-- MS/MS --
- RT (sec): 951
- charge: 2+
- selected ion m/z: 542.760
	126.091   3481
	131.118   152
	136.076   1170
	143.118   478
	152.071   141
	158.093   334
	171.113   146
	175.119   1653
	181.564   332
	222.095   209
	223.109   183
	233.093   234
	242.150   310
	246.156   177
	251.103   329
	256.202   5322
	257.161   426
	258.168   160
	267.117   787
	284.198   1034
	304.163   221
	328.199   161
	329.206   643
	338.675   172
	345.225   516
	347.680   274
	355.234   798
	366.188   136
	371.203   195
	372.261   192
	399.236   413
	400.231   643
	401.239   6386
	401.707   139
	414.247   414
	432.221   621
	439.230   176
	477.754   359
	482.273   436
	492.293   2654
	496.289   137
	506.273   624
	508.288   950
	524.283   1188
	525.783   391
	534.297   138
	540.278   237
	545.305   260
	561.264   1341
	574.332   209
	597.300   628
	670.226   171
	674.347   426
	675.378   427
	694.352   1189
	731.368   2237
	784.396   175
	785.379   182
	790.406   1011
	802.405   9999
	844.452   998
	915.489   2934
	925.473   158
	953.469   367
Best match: MYDTTQK(ac)R - very likely, 90%
Mods: acetylation on K7; Calculated mass: 1083.5019 Da; Matched intensity: 18%; Species: Saccharomyces cerevisiae; Observed mass: 1083.505 Da; Order taken from the database: T5-Q6
Fragment annotation:
126.091 imm(K(ac)-NH3)
175.119 y1
136.076 imm(Y)
790.406 y6
267.117 a2
345.225 y2
143.118 imm(K(ac))
675.378 y5
953.469 y7
158.093 y1-NH3
574.332 y4
328.199 y2-NH3

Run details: The material is from Saccharomyces cerevisiae. Experimental condition: material: cells; medium: medium lacking leucine and uracil. Proteins were digested with trypsin. The instrument in this experiment was Orbitrap Eclipse; ions were fragmented by HCD.